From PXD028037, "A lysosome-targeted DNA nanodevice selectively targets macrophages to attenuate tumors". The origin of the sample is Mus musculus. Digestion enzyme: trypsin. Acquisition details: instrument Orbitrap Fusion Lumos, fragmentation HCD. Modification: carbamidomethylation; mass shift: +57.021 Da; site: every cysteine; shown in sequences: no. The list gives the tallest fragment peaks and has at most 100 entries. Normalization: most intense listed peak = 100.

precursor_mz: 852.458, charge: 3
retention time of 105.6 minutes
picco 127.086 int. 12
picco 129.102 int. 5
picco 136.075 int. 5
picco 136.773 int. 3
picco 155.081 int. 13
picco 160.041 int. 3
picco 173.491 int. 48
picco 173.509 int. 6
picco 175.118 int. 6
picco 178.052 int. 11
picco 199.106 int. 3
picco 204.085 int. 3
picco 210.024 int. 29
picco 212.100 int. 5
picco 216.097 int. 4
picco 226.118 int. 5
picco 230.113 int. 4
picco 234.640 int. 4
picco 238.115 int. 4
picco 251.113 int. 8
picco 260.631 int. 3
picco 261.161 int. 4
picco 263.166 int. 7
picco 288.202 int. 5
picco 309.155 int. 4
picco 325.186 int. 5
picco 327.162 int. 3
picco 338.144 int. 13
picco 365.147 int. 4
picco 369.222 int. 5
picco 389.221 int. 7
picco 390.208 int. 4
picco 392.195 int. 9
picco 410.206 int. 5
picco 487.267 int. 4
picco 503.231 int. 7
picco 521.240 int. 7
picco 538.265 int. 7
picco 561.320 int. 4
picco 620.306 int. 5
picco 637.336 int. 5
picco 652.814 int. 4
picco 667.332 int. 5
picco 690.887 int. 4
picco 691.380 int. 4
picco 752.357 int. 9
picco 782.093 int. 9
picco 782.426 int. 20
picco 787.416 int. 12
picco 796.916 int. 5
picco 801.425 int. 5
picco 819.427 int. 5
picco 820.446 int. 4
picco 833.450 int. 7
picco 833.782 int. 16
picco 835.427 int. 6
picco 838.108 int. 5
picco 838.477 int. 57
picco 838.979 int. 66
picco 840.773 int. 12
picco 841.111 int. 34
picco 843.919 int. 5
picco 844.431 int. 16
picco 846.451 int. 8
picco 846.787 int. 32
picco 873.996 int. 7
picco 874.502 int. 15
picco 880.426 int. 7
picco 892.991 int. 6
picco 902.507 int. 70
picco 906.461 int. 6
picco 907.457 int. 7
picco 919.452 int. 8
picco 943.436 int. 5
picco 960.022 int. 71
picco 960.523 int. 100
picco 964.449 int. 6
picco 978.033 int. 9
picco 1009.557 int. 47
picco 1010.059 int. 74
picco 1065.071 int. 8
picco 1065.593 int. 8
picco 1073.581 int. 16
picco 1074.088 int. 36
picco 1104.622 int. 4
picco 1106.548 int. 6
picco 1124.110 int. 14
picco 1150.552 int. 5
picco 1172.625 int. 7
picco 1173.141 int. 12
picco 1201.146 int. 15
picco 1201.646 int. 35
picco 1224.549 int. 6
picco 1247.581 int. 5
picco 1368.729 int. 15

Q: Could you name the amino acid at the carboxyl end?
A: R, that is, arginine.

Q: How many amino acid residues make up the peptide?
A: It contains 26 residues.

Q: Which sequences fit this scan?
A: GPGPTQVDGAPVVTGTPVGTLERPPR
Posterior probability: 99%

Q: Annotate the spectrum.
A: a2 at 127.086; b2 at 155.081; y1 at 175.118; b3 at 212.100; GAP internal at 226.118; y4++ at 263.166; b4 at 309.155; GAPV internal at 325.186; y3 at 369.222; b5-H2O at 392.195; b5 at 410.206; b6-NH3 at 521.240; b6 at 538.265; y10++ at 561.320; b7-NH3 at 620.306; b7 at 637.336; y13++ at 690.887; b8 at 752.357; y23+++ at 782.093; y23+++ isotope at 782.426; y25+++ at 833.450; y25+++ isotope at 833.782; y16++ at 838.477; y16++ isotope at 838.979; precursor-H2O+++ at 846.451; precursor-NH3+++ at 846.787; y17++ at 873.996; b10 at 880.426; y18++ at 902.507; y19++ at 960.022; y19++ isotope at 960.523; y20++ at 1009.557; y20++ isotope at 1010.059; y21-NH3++ at 1065.071; y21++ at 1073.581; y21++ isotope at 1074.088; y10-NH3 at 1104.622; y22++ at 1124.110; y23++ at 1172.625; y24++ at 1201.146; y24++ isotope at 1201.646